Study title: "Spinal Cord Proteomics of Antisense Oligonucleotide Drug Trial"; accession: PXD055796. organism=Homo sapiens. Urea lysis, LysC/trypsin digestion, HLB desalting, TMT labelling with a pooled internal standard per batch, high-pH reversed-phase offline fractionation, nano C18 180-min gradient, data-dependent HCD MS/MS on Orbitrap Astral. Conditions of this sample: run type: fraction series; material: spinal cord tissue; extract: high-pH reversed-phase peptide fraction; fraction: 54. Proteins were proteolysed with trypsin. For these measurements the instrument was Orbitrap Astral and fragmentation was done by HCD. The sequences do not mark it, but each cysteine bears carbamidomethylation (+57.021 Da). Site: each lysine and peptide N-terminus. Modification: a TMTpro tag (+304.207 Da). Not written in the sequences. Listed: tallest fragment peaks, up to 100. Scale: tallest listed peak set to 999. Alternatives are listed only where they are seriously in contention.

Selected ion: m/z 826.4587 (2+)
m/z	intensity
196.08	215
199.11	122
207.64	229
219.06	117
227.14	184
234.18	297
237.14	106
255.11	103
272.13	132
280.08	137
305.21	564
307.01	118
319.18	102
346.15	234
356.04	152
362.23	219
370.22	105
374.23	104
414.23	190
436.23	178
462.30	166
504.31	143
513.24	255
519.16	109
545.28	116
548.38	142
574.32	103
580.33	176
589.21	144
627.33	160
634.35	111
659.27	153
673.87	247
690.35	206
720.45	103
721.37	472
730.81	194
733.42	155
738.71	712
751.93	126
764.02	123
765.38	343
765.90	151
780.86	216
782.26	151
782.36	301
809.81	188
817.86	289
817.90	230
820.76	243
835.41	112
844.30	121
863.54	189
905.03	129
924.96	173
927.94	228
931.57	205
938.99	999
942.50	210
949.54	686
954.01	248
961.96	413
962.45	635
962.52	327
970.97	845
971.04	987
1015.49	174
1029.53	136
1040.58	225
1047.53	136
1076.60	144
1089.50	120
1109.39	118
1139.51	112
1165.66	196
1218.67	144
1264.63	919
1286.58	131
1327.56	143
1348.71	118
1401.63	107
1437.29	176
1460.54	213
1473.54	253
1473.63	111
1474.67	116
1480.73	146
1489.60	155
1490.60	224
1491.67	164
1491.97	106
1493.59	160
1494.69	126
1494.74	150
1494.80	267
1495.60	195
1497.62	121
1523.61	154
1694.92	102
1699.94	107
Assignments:
y2+ 548.38
y4+ 720.45
y7+ 931.57
y10+ 1218.67
b3+ 634.35
b4+ 721.37
b6+ 835.41
b2-H2O+ 545.28
b8-H2O+ 1015.49
tag ion 305.21
Top candidate: EEASGGPTAPK (low)
Neutral mass: 1650.903 Da